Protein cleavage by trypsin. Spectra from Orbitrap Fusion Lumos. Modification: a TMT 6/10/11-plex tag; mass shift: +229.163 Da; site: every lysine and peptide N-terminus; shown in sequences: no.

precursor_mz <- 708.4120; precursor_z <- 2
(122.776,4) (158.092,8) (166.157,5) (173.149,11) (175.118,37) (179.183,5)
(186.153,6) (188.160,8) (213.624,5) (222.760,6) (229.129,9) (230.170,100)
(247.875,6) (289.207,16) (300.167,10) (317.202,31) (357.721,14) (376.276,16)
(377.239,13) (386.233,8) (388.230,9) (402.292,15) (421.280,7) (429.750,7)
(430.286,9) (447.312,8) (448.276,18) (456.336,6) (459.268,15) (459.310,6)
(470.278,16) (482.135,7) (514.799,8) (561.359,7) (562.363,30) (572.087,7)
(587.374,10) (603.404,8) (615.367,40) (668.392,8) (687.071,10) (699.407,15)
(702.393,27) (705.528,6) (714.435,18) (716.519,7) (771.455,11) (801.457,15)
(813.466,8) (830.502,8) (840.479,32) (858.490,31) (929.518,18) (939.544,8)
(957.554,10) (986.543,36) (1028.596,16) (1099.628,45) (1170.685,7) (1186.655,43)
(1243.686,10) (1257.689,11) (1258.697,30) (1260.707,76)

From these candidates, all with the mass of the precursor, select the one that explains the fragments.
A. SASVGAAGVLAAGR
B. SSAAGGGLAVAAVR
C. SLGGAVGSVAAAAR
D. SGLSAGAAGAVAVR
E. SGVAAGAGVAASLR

C: SLGGAVGSVAAAAR.

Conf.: firm
Interpreted peaks: 158.092 [y1-NH3], 175.118 [y1], 229.129 [y2-NH3], 230.170 [intact tag], 289.207 [a1], 300.167 [y3-NH3], 317.202 [b1], 388.230 [y4], 402.292 [a2], 430.286 [b2], 459.268 [y5], 459.310 [a3], 587.374 [a5], 615.367 [b5], 699.407 [precursor-H2O++], 702.393 [y8], 714.435 [b6], 771.455 [b7], 801.457 [y9], 840.479 [b8-H2O], 858.490 [b8], 929.518 [y11], 939.544 [b9-H2O], 957.554 [b9], 986.543 [y12], 1028.596 [b10], 1099.628 [b11]